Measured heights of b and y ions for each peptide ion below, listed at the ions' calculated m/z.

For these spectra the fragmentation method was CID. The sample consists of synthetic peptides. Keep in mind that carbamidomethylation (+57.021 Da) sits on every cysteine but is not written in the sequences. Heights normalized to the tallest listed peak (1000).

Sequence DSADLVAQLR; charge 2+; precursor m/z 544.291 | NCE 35
175.119;70 y1
203.066;30 b2
274.103;20 b3
288.203;190 y2
389.130;110 b4
416.262;270 y3
443.261;70 y8++
486.777;40 y9++
487.299;1000 y4
502.214;380 b5
586.367;610 y5
601.283;580 b6
672.320;170 b7
699.451;160 y6
800.378;120 b8
814.478;150 y7
885.515;60 y8
913.463;100 b9

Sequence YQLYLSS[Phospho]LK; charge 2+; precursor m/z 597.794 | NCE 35
257.617;30 y4++
260.197;30 y2
292.129;700 b2
395.691;30 y6++
405.213;260 b3
427.195;100 y3
452.233;20 y7++
514.227;150 y4
516.262;50 y8++
568.277;110 b4
627.311;190 y5
681.361;90 b5
768.393;30 b6
790.375;480 y6
903.459;1000 y7
1048.475;10 b8

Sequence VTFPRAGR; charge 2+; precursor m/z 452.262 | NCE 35
175.119;295 y1
201.123;328 b2
230.143;33 y4++
232.140;66 y2
278.669;639 y5++
303.178;312 y3
348.192;16 b3
352.204;1000 y6++
365.206;49 b7++
402.727;606 y7++
445.245;33 b4
459.279;33 y4
556.331;705 y5
601.346;115 b5
672.383;33 b6
703.400;328 y6
729.404;394 b7
804.448;82 y7

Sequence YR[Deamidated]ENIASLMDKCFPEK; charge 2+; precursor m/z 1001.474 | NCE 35
321.156;20 b2
373.208;340 y3
450.198;10 b3
520.277;150 y4
564.241;30 b4
597.777;20 b10++
661.824;10 b11++
663.315;20 y11++
677.325;80 b5
680.307;210 y5
719.857;20 y12++
741.839;20 b12++
748.362;40 b6
776.879;180 y13++
808.402;870 y6
815.374;20 b13++
835.394;30 b7
841.400;1000 y14++
919.942;70 y15++
923.429;300 y7
928.421;40 b15++
948.479;110 b8
1054.470;480 y8
1079.519;40 b9
1167.554;210 y9
1194.546;250 b10
1254.586;530 y10
1322.641;60 b11
1325.623;860 y11
1438.707;140 y12
1482.672;40 b12
1552.750;130 y13
1629.740;300 b13
1681.792;210 y14
1838.878;10 y15
1855.835;10 b15

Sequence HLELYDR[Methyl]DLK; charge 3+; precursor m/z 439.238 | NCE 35
147.113;20 y1
251.150;40 b2
260.197;240 y2
273.174;10 y4++
493.277;10 b4
528.759;1000 b8++
533.282;30 y8++
585.301;50 b9++
589.824;50 y9++

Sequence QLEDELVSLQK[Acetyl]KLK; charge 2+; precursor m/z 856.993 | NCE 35
260.197;30 y2
371.193;40 b3
388.292;50 y3
486.219;40 b4
493.324;20 y8++
549.866;30 y9++
558.397;140 y4
614.387;170 y10++
615.262;70 b5
663.351;20 b11++
671.901;110 y11++
686.456;220 y5
727.398;60 b12++
728.346;80 b6
736.422;150 y12++
783.940;90 b13++
792.964;100 y13++
799.540;210 y6
827.415;130 b7
886.572;1000 y7
914.447;40 b8
985.640;430 y8
1027.531;40 b9
1098.724;250 y9
1155.589;20 b10
1227.767;210 y10
1325.695;60 b11
1342.794;110 y11
1453.790;30 b12
1471.837;160 y12
1566.874;40 b13

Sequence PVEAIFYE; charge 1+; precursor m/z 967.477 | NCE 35
311.124;10 y2
326.171;100 b3
397.208;330 b4
458.192;30 y3
510.292;450 b5
571.276;30 y4
642.313;40 y5
657.361;910 b6
771.356;40 y6
820.424;1000 b7

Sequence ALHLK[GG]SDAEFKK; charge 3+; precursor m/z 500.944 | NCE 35
147.113;10 y1
185.128;30 b2
275.208;10 y2
276.163;50 y4++
311.682;180 y5++
322.187;130 b3
339.208;50 b5++
369.195;20 y6++
382.724;60 b6++
412.711;50 y7++
422.276;140 y3
435.271;70 b4
440.238;1000 b7++
475.756;130 b8++
533.780;130 y8++
540.278;40 b9++
551.319;80 y4
590.322;370 y9++
613.812;30 b10++
622.356;190 y5
658.852;530 y10++
677.409;80 b5
715.394;20 y11++
737.383;50 y6
764.441;10 b6
824.415;70 y7
879.468;50 b7
1079.548;10 b9
1226.616;20 b10

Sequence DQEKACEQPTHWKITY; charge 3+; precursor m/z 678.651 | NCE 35
244.093;130 b2
283.129;389 y2
355.697;56 y5++
366.653;37 b6++
373.135;167 b3
396.213;37 y3
424.227;185 y6++
431.174;93 b7++
474.751;74 y7++
495.203;111 b8++
501.230;74 b4
523.277;481 y8++
524.308;185 y4
543.730;56 b9++
572.267;204 b5
587.306;333 y9++
594.253;56 b10++
651.828;130 y10++
662.783;407 b11++
710.387;315 y5
732.298;370 b6
755.823;259 b12++
767.361;815 y12++
819.870;815 b13++
831.409;593 y13++
847.446;333 y6
861.341;704 b7
876.412;1000 b14++
895.930;648 y14++
926.936;333 b15++
948.494;74 y7
989.399;315 b8
1045.547;407 y8
1187.500;37 b10
1324.559;19 b11

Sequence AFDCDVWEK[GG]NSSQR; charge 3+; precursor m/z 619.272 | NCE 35
219.113;80 b2
303.178;10 y2
334.140;40 b3
390.210;80 y3
417.215;100 y6++
477.242;80 y4
481.736;60 y7++
574.776;210 y8++
591.284;150 y5
609.197;70 b5
624.310;10 y9++
681.823;80 y10++
690.288;50 b10++
708.266;80 b6
733.804;40 b11++
761.839;110 y11++
819.352;1000 y12++
833.422;20 y6
892.886;50 y13++
894.345;50 b7
962.465;20 y7
1023.388;30 b8
1148.544;10 y8

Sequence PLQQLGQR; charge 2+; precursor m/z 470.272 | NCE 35
175.119;60 y1
211.144;220 b2
303.178;60 y2
339.203;260 b3
360.199;450 y3
365.204;90 y6++
421.746;80 y7++
473.283;40 y4
580.345;170 b5
601.342;440 y5
637.367;20 b6
729.400;1000 y6
765.425;40 b7
842.484;140 y7

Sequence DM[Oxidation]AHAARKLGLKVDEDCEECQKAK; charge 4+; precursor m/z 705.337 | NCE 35
218.150;33 y2
263.070;33 b2
346.245;33 y3
449.222;100 b8++
471.166;67 b4
474.303;67 y4
505.764;133 b9++
508.277;67 b14+++
526.729;300 y8++
534.274;33 b10++
542.203;67 b5
546.908;33 y13+++
551.291;33 b15+++
584.242;200 y9++
589.633;167 b16+++
590.816;133 b11++
613.240;100 b6
634.334;233 y5
641.305;200 y16+++
642.977;133 b17+++
648.763;433 y10++
654.864;167 b12++
685.991;233 b18+++
729.005;200 b19+++
736.037;67 y18+++
755.811;100 y12++
759.716;233 y19+++
761.912;233 b14++
763.377;367 y6
769.341;33 b7
782.349;67 b20+++
783.395;600 y20+++
819.859;100 y13++
825.035;100 b21+++
826.433;100 b15++
829.081;500 y21+++
852.760;1000 y22+++
867.733;100 b22+++
876.401;167 y14++
883.946;367 b16++
891.412;233 b23+++
892.419;400 y7
897.436;267 b8
901.772;33 y23+++
904.911;267 y15++
961.453;133 y16++
963.962;67 b17++
1025.501;67 y17++
1028.483;67 b18++
1052.450;100 y8
1093.004;100 b19++
1167.477;33 y9
1296.520;33 y10